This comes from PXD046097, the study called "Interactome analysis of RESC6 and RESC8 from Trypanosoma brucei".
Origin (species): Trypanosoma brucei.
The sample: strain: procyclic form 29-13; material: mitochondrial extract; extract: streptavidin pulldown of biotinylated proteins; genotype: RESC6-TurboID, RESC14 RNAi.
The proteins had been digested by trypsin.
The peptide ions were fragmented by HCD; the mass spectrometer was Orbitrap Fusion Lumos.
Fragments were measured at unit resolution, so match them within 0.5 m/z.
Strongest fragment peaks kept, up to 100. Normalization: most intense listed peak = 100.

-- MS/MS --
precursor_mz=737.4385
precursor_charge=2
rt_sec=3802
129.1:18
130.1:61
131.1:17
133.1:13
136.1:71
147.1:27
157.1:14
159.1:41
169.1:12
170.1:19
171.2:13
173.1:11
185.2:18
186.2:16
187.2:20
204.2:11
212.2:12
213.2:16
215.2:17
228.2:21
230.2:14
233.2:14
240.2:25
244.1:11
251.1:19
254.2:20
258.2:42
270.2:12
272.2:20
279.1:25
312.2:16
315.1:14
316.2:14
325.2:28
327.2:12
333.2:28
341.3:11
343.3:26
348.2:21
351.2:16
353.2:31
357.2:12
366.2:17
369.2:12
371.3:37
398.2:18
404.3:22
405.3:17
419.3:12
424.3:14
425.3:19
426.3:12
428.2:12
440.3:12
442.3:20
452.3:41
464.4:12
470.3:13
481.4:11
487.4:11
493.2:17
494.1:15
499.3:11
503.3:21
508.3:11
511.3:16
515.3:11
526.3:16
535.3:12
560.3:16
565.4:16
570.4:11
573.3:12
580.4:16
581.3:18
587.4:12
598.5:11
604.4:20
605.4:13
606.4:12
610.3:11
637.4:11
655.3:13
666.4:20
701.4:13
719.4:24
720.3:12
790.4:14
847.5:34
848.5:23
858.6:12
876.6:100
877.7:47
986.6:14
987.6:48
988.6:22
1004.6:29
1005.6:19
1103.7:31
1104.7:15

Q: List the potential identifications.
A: VGTLVQPLTLTFGK - 0.99

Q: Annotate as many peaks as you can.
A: a2 or y1-H2O 129.1; y1-NH3 130.1; y1 147.1; b2 157.1; y2-NH3 187.2; y2 204.2; a3 230.2; b3-H2O 240.2; b3 258.2; y3-H2O 333.2; a4 343.3; y3 351.2; b4-H2O 353.2; b4 371.3; y4 452.3; b5 470.3; y5 565.4; b6-H2O 580.4; b6-NH3 581.3; b6 598.5; y6 666.4; y8 876.6; y8 isotope 877.7; y9-NH3 987.6; y9-NH3 isotope 988.6; y9 1004.6; y10 1103.7; y10 isotope 1104.7

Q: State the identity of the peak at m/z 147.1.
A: Peak at m/z 147.1, assigned y1: the last residue (K), charge 1+.